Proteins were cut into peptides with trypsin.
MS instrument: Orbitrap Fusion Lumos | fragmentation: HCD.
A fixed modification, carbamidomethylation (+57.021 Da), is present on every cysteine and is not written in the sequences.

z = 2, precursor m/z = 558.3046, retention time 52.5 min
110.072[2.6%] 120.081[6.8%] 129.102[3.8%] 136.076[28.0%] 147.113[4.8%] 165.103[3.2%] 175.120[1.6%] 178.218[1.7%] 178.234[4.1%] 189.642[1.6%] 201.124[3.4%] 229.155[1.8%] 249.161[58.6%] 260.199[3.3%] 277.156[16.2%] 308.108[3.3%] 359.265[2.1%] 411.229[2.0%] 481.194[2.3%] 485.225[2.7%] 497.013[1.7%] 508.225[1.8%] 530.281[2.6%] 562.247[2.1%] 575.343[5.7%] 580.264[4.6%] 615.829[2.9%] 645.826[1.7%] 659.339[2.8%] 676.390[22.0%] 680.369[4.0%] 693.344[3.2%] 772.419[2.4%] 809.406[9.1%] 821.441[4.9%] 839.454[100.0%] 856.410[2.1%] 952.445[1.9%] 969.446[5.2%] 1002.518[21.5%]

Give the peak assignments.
{"129.102": "y1-H2O+", "136.076": "imm(Y)", "147.113": "y1+", "249.161": "a2+", "260.199": "y2+", "277.156": "b2+", "359.265": "y3+", "411.229": "y7-H2O++", "481.194": "internal YTSE", "575.343": "y5+", "676.390": "y6+", "821.441": "y7-H2O+", "839.454": "y7+", "856.410": "b7+", "1002.518": "y8+"}

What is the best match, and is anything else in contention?
LYYTSEVIK
Confidence: 99%

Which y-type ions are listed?
y1, y2, y3, y5, y6, y7 and y8.

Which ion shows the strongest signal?
Identity of m/z 839.454: y7+ - the last 7 residues (YTSEVIK), charge 1+.

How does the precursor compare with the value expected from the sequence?
Computed m/z 558.3028, giving +3.2 ppm error.

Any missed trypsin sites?
Zero.